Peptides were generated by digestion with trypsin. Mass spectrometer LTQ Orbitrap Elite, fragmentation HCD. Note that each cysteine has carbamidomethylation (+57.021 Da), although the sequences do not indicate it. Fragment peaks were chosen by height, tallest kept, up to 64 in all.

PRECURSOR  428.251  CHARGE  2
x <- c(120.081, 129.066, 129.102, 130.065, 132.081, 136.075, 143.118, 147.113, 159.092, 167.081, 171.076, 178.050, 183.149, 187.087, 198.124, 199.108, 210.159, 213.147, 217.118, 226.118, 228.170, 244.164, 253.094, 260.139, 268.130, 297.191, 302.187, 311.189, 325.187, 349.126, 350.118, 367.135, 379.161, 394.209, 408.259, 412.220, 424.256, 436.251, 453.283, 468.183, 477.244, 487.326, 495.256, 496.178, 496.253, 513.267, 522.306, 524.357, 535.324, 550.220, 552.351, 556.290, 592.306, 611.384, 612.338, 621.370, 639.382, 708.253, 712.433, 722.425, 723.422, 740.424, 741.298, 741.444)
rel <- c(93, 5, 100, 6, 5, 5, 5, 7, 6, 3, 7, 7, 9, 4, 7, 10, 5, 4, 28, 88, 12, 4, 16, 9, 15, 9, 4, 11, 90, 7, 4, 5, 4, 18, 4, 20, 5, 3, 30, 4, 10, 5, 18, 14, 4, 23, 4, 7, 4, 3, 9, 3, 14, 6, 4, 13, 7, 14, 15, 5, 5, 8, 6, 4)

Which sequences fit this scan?
KVPQVSTP
Probability correct: 98%

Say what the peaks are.
199.108 [y2-H2O]; 210.159 [b2-H2O]; 217.118 [y2]; 228.170 [b2]; 311.189 [b6-H2O^2]; 436.251 [b4-NH3]; 453.283 [b4]; 513.267 [y5-H2O]; 524.357 [a5]; 535.324 [b5-NH3]; 552.351 [b5]; 611.384 [a6]; 621.370 [b6-H2O]; 639.382 [b6]; 712.433 [a7]; 722.425 [b7-H2O]; 740.424 [b7]

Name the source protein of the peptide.
Albumin (ALB, P02768), residues 438 to 445 (shared; other genes: 1).

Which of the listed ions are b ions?
b2, b4, b5, b6 and b7.

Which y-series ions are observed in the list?
y2.

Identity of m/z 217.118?
The ion y2 gives the peak at m/z 217.118; it corresponds to the last 2 residues (TP), charge 1+.